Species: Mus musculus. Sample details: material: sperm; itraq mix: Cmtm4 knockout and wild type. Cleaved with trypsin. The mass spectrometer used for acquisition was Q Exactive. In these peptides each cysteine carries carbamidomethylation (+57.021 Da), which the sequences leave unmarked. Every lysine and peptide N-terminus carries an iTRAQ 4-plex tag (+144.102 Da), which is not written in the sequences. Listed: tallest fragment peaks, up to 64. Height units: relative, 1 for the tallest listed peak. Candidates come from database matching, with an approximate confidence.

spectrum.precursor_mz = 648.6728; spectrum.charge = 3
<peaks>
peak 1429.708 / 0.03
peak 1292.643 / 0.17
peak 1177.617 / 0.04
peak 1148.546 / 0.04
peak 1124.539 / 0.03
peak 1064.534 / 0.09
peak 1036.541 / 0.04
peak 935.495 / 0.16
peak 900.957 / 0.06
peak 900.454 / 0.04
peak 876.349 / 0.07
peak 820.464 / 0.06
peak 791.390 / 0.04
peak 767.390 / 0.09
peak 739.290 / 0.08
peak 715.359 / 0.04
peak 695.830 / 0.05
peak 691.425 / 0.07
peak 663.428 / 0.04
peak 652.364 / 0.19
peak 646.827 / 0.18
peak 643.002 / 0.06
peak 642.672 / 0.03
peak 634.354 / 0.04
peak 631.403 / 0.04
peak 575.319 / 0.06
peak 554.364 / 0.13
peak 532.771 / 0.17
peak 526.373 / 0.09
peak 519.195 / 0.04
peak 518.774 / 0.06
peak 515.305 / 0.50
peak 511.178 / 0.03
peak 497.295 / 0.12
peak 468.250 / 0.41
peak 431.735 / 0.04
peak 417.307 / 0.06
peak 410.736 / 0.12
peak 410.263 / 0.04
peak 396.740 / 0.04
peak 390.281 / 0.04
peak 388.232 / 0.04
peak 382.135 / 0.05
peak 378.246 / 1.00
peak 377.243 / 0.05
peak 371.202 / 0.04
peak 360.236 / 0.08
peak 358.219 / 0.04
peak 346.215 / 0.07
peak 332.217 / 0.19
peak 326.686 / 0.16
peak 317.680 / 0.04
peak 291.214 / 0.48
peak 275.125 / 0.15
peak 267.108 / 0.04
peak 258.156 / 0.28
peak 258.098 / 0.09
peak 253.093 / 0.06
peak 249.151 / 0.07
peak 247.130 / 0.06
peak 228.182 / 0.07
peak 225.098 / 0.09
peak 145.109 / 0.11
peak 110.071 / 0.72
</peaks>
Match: KHHEDEIDHHSK
How sure: confident
Mods: only the fixed ones | Explained intensity: 85% | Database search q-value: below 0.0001 | Protein match: ATPase inhibitor, mitochondrial (Atp5if1, O35143) | Protein positions: 72-83 | Taxon: Mus musculus | Stretches of unproven order: none
Identified fragments: 110.071 = immonium H, 145.109 = intact tag, 225.098 = internal-HS, 247.130 = internal-HH-CO, 249.151 = y3-H2O++, 253.093 = internal-DH, 258.156 = y3++, 267.108 = internal-HE, 275.125 = internal-HH, 291.214 = y1, 317.680 = y4-H2O++, 326.686 = y4++, 346.215 = b3++, 360.236 = y2-H2O, 378.246 = y2, 382.135 = internal-HED, 410.736 = b4++, 417.307 = b1, 431.735 = y6-H2O++, 468.250 = b5++, 497.295 = y3-H2O, 511.178 = internal-HEDE, 515.305 = y3, 519.195 = internal-HHED, 526.373 = a2, 532.771 = b6++, 554.364 = b2, 634.354 = y4-H2O, 642.672 = prec-H2O+++, 643.002 = prec-NH3+++, 646.827 = b8++, 652.364 = y4, 663.428 = a3, 691.425 = b3, 695.830 = y10++, 715.359 = b9++, 767.390 = y5, 820.464 = b4, 935.495 = b5, 1036.541 = a6, 1064.534 = b6, 1124.539 = y8, 1177.617 = b7, 1292.643 = b8, 1429.708 = b9